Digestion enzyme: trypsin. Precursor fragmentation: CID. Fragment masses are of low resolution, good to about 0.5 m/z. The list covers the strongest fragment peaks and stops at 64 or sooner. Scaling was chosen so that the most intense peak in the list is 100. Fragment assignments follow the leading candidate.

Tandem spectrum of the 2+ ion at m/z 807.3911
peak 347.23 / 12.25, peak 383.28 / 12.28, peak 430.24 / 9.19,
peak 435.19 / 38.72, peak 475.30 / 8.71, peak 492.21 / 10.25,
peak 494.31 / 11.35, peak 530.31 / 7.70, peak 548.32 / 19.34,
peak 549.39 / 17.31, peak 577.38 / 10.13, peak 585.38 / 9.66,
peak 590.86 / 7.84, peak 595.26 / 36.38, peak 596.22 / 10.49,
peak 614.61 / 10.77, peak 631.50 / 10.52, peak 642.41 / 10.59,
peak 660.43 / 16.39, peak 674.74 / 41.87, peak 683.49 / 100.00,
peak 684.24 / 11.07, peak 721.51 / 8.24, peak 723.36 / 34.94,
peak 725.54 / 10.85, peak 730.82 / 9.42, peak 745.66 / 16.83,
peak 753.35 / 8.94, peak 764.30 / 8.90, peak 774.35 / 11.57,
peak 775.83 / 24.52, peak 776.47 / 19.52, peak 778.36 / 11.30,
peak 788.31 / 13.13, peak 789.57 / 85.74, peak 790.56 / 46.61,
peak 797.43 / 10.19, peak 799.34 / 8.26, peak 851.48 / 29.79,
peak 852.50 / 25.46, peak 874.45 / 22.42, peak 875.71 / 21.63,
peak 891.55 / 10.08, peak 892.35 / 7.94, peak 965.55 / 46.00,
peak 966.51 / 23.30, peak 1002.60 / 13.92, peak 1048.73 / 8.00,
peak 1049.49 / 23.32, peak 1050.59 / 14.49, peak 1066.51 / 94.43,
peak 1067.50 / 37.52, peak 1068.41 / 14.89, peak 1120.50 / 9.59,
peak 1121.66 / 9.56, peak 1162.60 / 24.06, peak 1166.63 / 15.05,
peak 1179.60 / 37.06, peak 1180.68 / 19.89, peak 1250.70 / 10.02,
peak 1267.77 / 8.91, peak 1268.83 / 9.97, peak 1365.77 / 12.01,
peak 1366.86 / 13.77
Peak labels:
- y3, 347.23
- y4, 494.31
- y5, 595.26
- y6, 723.36
- y7, 851.48
- y8, 965.55
- y9, 1066.51
- y10, 1179.60
- y11, 1365.77
- y11^2, 683.49
- b3, 435.19
- b4, 548.32
- b7, 891.55
- b9, 1120.50
- y9-NH3, 1049.49
- y10-NH3, 1162.60
- b4-H2O, 530.31
- b7-NH3, 874.45
- y5 iso1, 596.22
- y8 iso1, 966.51
- y9-NH3 iso1, 1050.59
- y9 iso1, 1067.50
- y10 iso1, 1180.68
Matches:
#1 TFWITNQQTM(+15.99)TAR | secure
Residues whose order the peaks leave open: T1-F2, T11-R13